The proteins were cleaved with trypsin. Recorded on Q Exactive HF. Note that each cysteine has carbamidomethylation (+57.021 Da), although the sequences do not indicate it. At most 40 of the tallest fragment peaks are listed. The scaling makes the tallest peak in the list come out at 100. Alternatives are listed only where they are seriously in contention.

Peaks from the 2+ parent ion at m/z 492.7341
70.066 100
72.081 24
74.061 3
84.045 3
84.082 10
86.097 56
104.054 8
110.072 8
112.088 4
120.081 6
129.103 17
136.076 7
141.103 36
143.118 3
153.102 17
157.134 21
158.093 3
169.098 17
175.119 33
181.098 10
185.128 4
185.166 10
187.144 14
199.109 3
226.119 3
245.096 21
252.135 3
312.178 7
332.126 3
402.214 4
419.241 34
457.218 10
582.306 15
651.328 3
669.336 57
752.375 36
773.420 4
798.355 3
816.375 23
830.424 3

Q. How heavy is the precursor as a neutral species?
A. 983.454 Da, the result of (m/z minus 1.00728) times 2.

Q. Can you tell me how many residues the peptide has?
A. Peptide length = 8 residues.

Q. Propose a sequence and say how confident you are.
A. APM[+15.9949]SYPFR
Estimated probability: 0.99

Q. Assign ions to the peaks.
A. 70.066 = P immonium; 669.336 = y5; 752.375 = y6-CH4SO; 141.103 = a2; 419.241 = y3; 175.119 = y1; 816.375 = y6; 245.096 = internal PM[+15.9949]; 169.098 = b2; 582.306 = y4; 457.218 = y7++; 104.054 = M immonium; 136.076 = Y immonium; 120.081 = F immonium; 402.214 = y3-NH3; 112.088 = R-NH3 immonium; 252.135 = b3-CH4SO; 798.355 = y6-H2O; 158.093 = y1-NH3; 651.328 = y5-H2O; 332.126 = internal PM[+15.9949]S

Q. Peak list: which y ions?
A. y1, y3, y4, y5, y6 and y7.